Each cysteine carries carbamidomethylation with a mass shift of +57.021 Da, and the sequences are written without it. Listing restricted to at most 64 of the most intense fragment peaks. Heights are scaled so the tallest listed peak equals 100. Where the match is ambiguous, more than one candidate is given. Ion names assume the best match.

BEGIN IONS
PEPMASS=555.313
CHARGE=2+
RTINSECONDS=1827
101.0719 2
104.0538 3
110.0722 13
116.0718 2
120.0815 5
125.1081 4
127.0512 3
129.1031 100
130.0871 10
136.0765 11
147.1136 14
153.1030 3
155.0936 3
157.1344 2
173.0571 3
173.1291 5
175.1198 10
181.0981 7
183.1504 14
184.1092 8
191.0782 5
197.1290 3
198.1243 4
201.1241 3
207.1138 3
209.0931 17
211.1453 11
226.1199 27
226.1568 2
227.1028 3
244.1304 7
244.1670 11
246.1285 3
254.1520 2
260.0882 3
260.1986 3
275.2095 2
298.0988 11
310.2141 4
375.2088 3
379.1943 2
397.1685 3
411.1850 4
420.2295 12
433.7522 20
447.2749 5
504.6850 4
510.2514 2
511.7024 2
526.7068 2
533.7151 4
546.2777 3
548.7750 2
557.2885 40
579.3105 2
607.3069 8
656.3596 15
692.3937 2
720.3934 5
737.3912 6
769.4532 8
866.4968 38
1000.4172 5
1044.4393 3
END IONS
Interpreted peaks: y1-H2O at 129.10, y4 at 557.29, y7 at 866.50, b2-H2O at 226.12, y7^2 at 433.75, y5 at 656.36, y1 at 147.11, imm H at 110.07, y3 at 420.23, y1-NH3 at 130.09, int(PLVHC) at 607.31, b2 at 244.13, int(PLVH) at 447.27, int(PLVHCL) at 720.39, int(HCL) at 411.19, int(PLV) at 310.21, int(VHC) at 397.17, y2 at 260.20, b2-NH3 at 227.10, int(LVHC) at 510.25
Assignment: DKPLVHCLK
Match confidence: 0.99
Could also be: n/a
Modified residues: only the fixed ones
Theoretical neutral mass: 1108.6063 Da
Bond coverage: 6 of 8
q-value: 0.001
Source protein: Very long-chain fatty acid transport protein (FAT1, Q59NN4)
Position in protein: 160-168
Organism: Candida albicans
Neutral mass: 1108.611 Da

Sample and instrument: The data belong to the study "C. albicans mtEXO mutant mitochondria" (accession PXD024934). Origin (species): Candida albicans. The sample: material: isolated mitochondria; extract: FASP trypsin digest. Digestion: trypsin. Acquisition details: instrument LTQ Orbitrap Elite, fragmentation HCD.